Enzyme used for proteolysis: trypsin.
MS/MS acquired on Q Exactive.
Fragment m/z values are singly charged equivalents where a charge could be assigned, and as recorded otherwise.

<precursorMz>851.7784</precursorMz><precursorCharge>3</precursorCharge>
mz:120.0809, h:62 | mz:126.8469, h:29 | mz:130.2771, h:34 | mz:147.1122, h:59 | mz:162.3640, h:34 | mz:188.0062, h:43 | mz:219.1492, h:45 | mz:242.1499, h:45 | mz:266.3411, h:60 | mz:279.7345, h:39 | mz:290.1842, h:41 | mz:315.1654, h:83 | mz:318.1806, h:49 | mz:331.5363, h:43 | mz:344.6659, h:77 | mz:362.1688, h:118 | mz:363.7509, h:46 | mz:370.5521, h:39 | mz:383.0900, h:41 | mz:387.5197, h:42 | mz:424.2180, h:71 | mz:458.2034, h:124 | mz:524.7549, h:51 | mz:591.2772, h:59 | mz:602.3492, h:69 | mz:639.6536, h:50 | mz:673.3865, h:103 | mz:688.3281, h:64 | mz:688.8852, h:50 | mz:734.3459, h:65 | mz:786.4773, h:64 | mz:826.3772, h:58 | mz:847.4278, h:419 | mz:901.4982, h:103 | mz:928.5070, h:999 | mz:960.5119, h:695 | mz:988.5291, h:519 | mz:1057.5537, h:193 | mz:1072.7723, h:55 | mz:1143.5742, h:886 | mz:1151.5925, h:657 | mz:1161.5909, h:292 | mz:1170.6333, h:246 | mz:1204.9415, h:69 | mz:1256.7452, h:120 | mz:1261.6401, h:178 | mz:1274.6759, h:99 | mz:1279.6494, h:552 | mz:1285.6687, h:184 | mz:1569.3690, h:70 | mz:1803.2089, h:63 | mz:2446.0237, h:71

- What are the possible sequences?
  #1 IEHPQELINSIQYSDLANEVLK: near certain

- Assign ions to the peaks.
  y1 = 147.11, y5 = 602.35, y6 = 673.39, y7 = 786.48, y8 = 901.50, y9 = 988.53, y10 = 1151.59, y11 = 1279.65, b6 = 734.35, b7 = 847.43, b7++ = 424.22, b8 = 960.51, b10 = 1161.59, b11 = 1274.68, y11-H2O = 1261.64, b10-H2O = 1143.57, internal-IQ = 242.15, internal-INS = 315.17

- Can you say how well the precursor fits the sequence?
  Calculated m/z: 851.7780; error: +0.4 ppm.

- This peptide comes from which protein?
  (thale cress) hypothetical protein (AT9943_LOCUS17149, A0A7G2F241), residues 743 to 764; it is shared, with other genes numbering 8.

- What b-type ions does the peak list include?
  b6, b7, b8, b10 and b11.